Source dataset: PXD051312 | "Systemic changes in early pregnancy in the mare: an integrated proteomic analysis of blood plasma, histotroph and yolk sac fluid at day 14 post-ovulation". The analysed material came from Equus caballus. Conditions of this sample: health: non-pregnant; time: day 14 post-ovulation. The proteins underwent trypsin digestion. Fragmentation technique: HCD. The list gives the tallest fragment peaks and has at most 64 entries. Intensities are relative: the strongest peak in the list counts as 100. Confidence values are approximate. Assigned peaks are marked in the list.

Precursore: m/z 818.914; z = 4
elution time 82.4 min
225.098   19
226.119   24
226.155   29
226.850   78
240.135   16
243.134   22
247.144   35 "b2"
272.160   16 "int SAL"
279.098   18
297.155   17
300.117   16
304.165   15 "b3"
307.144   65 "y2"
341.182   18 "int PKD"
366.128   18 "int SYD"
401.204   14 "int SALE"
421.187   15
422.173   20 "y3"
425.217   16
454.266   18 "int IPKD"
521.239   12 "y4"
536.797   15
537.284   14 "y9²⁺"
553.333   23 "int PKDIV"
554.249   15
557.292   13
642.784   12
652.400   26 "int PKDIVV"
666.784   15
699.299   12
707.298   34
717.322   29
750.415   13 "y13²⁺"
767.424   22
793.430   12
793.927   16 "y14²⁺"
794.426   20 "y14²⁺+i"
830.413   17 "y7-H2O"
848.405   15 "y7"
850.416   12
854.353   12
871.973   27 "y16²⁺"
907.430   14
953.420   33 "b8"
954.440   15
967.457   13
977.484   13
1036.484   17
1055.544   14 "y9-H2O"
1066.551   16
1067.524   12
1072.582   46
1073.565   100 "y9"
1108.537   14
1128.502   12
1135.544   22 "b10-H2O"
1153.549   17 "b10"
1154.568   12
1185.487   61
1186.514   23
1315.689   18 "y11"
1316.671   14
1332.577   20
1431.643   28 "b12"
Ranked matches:
1. VFGFC(+57.02)RADLSYDVGVSALEIPKDIVVN(+0.98)C(+57.02)K (confident, 98%)
Matched intensity: 45% | Protein's organism: Equus caballus | Measured neutral mass: 3271.627 Da | Order not shown by the fragments: V1-F2, F4-D8, L9-S10, Y11-D12, G14-V15, A17-L18, E19-I20, P21-K22, D23-V25, C28-K29